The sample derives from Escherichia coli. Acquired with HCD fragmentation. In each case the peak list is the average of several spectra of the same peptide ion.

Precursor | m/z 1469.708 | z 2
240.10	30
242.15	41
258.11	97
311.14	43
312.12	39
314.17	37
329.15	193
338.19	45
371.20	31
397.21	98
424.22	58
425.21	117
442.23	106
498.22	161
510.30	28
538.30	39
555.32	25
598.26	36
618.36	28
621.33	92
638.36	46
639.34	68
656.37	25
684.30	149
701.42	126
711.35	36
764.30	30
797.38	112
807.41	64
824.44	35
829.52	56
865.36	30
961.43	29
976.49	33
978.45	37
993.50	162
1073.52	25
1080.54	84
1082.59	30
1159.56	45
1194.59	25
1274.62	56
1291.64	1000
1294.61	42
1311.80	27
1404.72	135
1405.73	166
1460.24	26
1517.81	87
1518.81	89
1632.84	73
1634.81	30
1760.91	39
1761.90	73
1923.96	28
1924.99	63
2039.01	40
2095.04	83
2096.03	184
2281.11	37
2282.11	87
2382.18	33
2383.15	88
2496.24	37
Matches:
- QEAILTWGN(deam)YQ(deam)DLLPNSPVLWC(cam)YR: 95%
Calculated mass: 2937.4007 Da | Matched intensity: 67% | From protein: Trehalose-6-phosphate hydrolase (treC, P28904) | Protein positions: 468-491 | Order not fixed by the main ion series: Q1-E2, W7-Y10, P18-V19, Y23-R24
Identified fragments:
240.10	30 (b2-H2O)
242.15	41 (?)
258.11	97 (b2)
311.14	43 (b3-H2O)
312.12	39 (b3-NH3)
314.17	37 (internal-EAI)
329.15	193 (b3)
338.19	45 (y2)
371.20	31 (?)
397.21	98 (?)
424.22	58 (b4-H2O)
425.21	117 (b4-NH3)
442.23	106 (b4)
498.22	161 (y3)
510.30	28 (?)
538.30	39 (b5-NH3)
555.32	25 (b5)
598.26	36 (?)
618.36	28 (?)
621.33	92 (?)
638.36	46 (b6-H2O)
639.34	68 (b6-NH3)
656.37	25 (b6)
684.30	149 (y4)
701.42	126 (?)
711.35	36 (?)
764.30	30 (?)
797.38	112 (y5)
807.41	64 (?)
824.44	35 (b7-H2O)
829.52	56 (?)
865.36	30 (?)
961.43	29 (?)
976.49	33 (y7-NH3)
978.45	37 (?)
993.50	162 (y7)
1073.52	25 (?)
1080.54	84 (y8)
1082.59	30 (?)
1159.56	45 (b10-H2O)
1194.59	25 (y9)
1274.62	56 (y10-NH3)
1291.64	1000 (y10)
1294.61	42 (?)
1311.80	27 (?)
1404.72	135 (y11)
1405.73	166 (y11 isotope)
1460.24	26 (?)
1517.81	87 (y12)
1518.81	89 (y12 isotope)
1632.84	73 (y13)
1634.81	30 (?)
1760.91	39 (?)
1761.90	73 (y14)
1923.96	28 (?)
1924.99	63 (?)
2039.01	40 (?)
2095.04	83 (?)
2096.03	184 (?)
2281.11	37 (?)
2282.11	87 (?)
2382.18	33 (?)
2383.15	88 (?)
2496.24	37 (?)